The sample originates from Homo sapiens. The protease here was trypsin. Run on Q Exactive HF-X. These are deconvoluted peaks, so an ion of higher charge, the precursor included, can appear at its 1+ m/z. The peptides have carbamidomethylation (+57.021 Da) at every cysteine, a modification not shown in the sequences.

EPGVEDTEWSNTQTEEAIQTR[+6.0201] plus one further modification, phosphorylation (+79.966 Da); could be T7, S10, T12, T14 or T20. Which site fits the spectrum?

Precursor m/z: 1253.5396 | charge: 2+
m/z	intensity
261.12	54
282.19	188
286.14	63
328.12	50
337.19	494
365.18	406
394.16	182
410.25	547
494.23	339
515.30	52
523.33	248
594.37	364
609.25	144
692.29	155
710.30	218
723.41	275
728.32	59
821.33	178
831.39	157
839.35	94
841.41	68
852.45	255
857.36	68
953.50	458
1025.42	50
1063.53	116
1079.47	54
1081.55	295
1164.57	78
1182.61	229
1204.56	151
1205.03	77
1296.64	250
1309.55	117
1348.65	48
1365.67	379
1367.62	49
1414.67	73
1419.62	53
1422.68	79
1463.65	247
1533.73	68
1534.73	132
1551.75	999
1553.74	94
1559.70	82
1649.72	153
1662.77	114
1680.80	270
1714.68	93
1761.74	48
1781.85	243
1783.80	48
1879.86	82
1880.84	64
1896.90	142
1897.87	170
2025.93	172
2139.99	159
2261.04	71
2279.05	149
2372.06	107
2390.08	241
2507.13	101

For y10 at 1182.61 and y11 at 1296.64, S10 gives a match and placement on T12 gives none. Ion(s) b8 at 857.36, y12 at 1463.65 and y13 at 1649.72: match for S10, no match for T7. The ion evidence from y8 at 953.50, y9 at 1081.55 and y11 at 1296.64 matches a modified S10 and not a modification on T14. The modification is on S10: EPGVEDTEWS[+79.9663]NTQTEEAIQTR[+6.0201].

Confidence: 0.99
Ion assignments: 1551.75 (y13-H3PO4), 410.25 (y3), 953.50 (y8), 365.18 (b4-H2O), 1365.67 (y12-H3PO4), 594.37 (y5), 494.23 (b5-H2O), 1081.55 (y9), 723.41 (y6), 1680.80 (y14-H3PO4), 852.45 (y7), 1296.64 (y11), 523.33 (y4), 1463.65 (y12), 1781.85 (y15-H3PO4), 1182.61 (y10), 710.30 (b7-H2O), 282.19 (y2), 2025.93 (y17-H3PO4), 1649.72 (y13), 1204.56 (precursor-H3PO4++), 2279.05 (y20-H3PO4), 609.25 (b6-H2O), 839.35 (b8-H2O), 857.36 (b8), 286.14 (int GVE), 728.32 (b7), 1025.42 (b9-H2O), 1761.74 (y14-NH3)